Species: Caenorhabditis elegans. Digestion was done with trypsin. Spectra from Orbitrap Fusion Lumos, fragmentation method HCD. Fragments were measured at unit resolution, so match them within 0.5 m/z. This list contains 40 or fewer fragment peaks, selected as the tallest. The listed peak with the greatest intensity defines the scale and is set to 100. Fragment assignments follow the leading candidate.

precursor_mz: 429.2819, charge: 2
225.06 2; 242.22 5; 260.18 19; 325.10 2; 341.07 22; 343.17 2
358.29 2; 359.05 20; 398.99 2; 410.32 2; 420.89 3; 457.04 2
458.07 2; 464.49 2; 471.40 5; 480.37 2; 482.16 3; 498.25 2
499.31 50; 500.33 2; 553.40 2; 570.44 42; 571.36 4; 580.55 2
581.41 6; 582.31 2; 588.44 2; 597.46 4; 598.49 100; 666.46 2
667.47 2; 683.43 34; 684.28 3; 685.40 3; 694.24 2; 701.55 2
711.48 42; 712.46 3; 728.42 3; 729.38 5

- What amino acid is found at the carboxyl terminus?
  K = lysine.

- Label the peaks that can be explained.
  y2 = 260.18, y3 = 359.05, b3 = 341.07, b5 = 499.31, b6 = 598.49, b7 = 711.48, b5-NH3 = 482.16, b6-NH3 = 581.41, a5 = 471.40, b6-NH3 M+1 = 582.31, b7 M+1 = 712.46

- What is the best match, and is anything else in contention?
  RLASAVLK (99%)

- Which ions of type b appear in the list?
  b3, b5, b6 and b7.

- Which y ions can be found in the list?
  y2 and y3.